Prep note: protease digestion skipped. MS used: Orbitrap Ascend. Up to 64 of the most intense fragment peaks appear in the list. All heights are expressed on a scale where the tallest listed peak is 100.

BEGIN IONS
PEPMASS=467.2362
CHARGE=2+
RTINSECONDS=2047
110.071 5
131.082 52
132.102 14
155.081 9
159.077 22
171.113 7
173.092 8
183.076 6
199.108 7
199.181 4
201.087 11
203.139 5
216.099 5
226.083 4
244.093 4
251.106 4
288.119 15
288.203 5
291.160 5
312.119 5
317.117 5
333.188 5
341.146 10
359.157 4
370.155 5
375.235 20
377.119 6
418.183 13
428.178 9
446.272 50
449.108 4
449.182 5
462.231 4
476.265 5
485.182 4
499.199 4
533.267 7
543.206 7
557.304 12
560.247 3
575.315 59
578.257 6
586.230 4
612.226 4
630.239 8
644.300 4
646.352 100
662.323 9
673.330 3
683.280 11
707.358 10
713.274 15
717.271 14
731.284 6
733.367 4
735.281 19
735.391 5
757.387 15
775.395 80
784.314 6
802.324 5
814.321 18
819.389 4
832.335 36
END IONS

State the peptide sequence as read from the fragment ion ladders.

The neutral mass is 932.458 Da for the 2+ precursor at m/z 467.2362.

The y series is read from the C-terminus and starts from water plus a proton (19.018):
y1 132.102: +113.084 = L/I
y2 288.203: +156.101 = R
y3 375.235: +87.032 = S
y4 446.272: +71.037 = A
y5 575.315: +129.043 = E
y6 646.352: +71.037 = A
y7 775.395: +129.043 = E
Step from the last y ion to MH+: 158.07 = possibly A + S, or G + T

b ions read from the N-terminal end; the starting point is a proton (1.007):
b2 159.077: +158.070 = possibly A + S, or G + T
b3 288.119: +129.042 = E
b4 359.157: +71.038 = A

Putting the steps together: <158.070>EAEASRL. This is not a full sequence. L stands for leucine or isoleucine, which have the same mass.

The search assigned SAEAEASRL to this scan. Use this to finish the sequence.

The gap of 158.070 is SA, calculated 158.069.
Total: 932.456 Da calculated, 932.458 Da from the precursor.

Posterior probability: 99%
Labelled peaks:
132.10	y1 +L
288.20	y2 +R
375.24	y3 +S
446.27	y4 +A
575.32	y5 +E
646.35	y6 +A
775.40	y7 +E
159.08	b2 +SA
288.12	b3 +E
359.16	b4 +A
557.30	y5-H2O
757.39	y7-H2O
341.15	b4-H2O
131.08	a2
173.09	int. AE-CO
183.08	int. AE-H2O
201.09	int. AE
Apparently also in the isolation window: SPDQSDTAL/2 at m/z 467.21, with y2 203.14, b4 428.18, b6 630.24, b7 731.28, b8 802.32